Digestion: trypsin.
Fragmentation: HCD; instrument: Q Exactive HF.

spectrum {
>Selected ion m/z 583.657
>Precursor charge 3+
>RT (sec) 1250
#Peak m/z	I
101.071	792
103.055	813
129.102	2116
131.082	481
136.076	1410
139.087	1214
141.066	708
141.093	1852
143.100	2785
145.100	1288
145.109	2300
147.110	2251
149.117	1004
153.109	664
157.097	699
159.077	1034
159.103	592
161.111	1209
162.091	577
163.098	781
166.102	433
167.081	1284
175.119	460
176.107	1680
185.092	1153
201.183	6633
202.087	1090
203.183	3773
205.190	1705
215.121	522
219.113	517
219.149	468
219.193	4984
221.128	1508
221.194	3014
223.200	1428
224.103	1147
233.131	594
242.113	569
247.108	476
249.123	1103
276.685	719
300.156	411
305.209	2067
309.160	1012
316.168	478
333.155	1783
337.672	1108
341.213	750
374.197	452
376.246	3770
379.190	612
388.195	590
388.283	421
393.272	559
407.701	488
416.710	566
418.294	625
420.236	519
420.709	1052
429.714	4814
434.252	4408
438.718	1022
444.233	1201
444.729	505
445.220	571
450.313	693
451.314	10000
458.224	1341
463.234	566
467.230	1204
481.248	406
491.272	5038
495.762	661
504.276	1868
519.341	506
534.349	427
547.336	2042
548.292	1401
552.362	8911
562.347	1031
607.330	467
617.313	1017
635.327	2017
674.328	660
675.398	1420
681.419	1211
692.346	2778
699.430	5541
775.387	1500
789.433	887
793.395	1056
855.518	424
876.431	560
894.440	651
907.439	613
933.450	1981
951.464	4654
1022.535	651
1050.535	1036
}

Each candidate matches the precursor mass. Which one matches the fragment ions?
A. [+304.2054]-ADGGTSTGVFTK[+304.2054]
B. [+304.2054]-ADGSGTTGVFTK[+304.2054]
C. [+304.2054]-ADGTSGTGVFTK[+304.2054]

Best fit: B

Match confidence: secure, 99%
Interpreted peaks:
y1: 451.314
y2: 552.362
y2++: 276.685
y3: 699.430
y5: 855.518
y10+++: 420.236
b1: 376.246
b2: 491.272
b3: 548.292
b4: 635.327
b5: 692.346
b6: 793.395
b7: 894.440
b8: 951.464
b9: 1050.535
y2-H2O: 534.349
y3-H2O: 681.419
y3-H2O++: 341.213
b4-H2O: 617.313
b5-H2O: 674.328
b6-H2O: 775.387
b7-H2O: 876.431
b8-H2O: 933.450
a4: 607.330
a9: 1022.535
cleaved tag: 305.209